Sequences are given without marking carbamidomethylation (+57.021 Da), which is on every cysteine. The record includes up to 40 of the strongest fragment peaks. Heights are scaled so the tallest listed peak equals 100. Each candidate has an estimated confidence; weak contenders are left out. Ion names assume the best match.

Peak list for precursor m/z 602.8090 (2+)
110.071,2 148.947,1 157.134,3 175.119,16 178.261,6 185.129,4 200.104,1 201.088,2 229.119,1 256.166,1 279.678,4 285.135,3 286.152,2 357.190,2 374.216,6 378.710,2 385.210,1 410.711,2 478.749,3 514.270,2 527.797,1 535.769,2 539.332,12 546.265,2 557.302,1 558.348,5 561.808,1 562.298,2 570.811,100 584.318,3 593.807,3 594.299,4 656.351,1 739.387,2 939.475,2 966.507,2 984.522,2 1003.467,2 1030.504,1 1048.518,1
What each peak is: 157.134 a2 | 175.119 y1 | 185.129 b2 | 256.166 b3 | 378.710 y6-CH4SO²⁺ | 385.210 b4 | 410.711 y6²⁺ | 514.270 y9-CH4SO²⁺ | 546.265 y9²⁺ | 558.348 y4 | 570.811 p-CH4SO²⁺ | 593.807 p-H2O²⁺ | 594.299 p-NH3²⁺ | 656.351 y5-NH3 | 966.507 b9-CH4SO | 1003.467 y8-NH3 | 1030.504 b9
Top hit: LAAEM[Oxidation]DNLRR (confident)
Modified residues: oxidation on M5 | Mass error: +0.4 ppm | Share of listed intensity explained: 71% | Cleavages seen: 6 of 9 | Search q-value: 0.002 | Protein: Protein GrpE (grpE, Q2KD99) | Protein positions: 58-67 | Protein's organism: Rhizobium etli | Observed mass: 1203.603 Da

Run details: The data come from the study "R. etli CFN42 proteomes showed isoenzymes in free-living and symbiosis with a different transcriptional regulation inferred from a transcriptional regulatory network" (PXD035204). Sample source (organism): Rhizobium etli CFN 42. Experimental condition: strain: CFN42; material: free-living cells; setting: free-living culture; time: 6 h growth; medium: minimal medium with ammonium chloride and succinate. The sample was digested using trypsin. Measured on LTQ (HCD).